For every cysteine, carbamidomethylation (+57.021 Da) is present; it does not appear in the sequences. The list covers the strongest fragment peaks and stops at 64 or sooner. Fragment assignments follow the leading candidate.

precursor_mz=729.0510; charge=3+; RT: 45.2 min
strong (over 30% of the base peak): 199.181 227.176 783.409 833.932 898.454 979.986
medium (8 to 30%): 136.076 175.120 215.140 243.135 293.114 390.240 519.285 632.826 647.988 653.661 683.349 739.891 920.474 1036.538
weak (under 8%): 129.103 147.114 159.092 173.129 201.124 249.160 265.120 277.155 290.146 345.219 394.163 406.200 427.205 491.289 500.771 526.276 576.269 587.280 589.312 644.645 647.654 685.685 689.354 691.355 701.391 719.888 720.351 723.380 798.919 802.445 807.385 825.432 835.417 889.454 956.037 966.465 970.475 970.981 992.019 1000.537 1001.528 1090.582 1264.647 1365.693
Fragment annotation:
- y1 +R, 175.120
- y2 +D, 290.146
- y3 +H, 427.205
- y4 +V, 526.276
- y6 +GH, 720.351
- y7 +S, 807.385
- y8 +L, 920.474
- y10 +GI, 1090.582
- y11(2+) +S, 589.312
- y12 +S, 1264.647
- y12(2+), 632.826
- y13 +T, 1365.693
- y13(2+), 683.349
- y14(2+) +I, 739.891
- y15(2+) +S, 783.409
- y16(2+) +T, 833.932
- y17(2+) +E, 898.454
- y18(2+) +Y, 979.986
- y18(3+), 653.661
- y19(3+) +L, 691.355
- b2 +IL, 227.176
- b3 +Y, 390.240
- b4 +E, 519.285
- y17-H2O(2+), 889.454
- y18-H2O(2+), 970.981
- b6-H2O, 689.354
- b7-H2O, 802.445
- a2, 199.181
- a4, 491.289
- p-NH3(3+), 723.380
- int. SI-CO, 173.129
- int. SI, 201.124
- int. IT, 215.140
- int. LY-CO, 249.160
- int. YE-CO, 265.120
- int. LY, 277.155
- int. YE, 293.114
- int. YET, 394.163
- int. LYE, 406.200
- Y immonium, 136.076
Potential peptides:
- ILYETSITSSGILSGHVHDR | very high
Modified residues: none | Elemental formula: C95H153N27O32 | Calculated monoisotopic mass: 2184.1175 Da | Share of listed intensity explained: 85% | Cleavages seen: 17 of 19 | Source protein: Beta-galactosidase-1-like protein 2 (GLB1L2, Q8IW92) | Neutral mass: 2184.131 Da

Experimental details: Organism(s): Homo sapiens. The peptide ions were fragmented by HCD.